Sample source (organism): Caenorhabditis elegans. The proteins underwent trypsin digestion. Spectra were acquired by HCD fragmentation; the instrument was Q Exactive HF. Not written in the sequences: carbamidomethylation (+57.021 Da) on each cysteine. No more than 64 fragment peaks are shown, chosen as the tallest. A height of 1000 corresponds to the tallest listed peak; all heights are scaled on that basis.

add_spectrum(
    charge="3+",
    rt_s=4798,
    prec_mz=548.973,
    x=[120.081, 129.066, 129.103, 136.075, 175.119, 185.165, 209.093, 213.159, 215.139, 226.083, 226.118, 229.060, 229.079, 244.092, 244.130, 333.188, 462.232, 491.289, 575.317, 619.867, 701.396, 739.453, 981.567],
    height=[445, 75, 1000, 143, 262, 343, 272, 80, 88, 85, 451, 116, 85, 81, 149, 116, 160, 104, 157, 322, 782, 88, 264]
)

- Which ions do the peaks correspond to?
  {"y1": 175.12, "y3": 333.19, "y4": 462.23, "y5": 575.32, "y9": 981.57, "y9^2": 491.29, "y11^2": 619.87, "y12^2": 701.40, "b2": 244.13, "b2-H2O": 226.12, "internal-IV-CO": 185.17, "internal-IV": 213.16, "immonium Y": 136.08}

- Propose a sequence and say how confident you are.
  DKYTRPPIVLEASR
Confidence: 99%

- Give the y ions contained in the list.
  y1, y3, y4, y5, y9, y11 and y12.

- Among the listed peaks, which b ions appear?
  b2.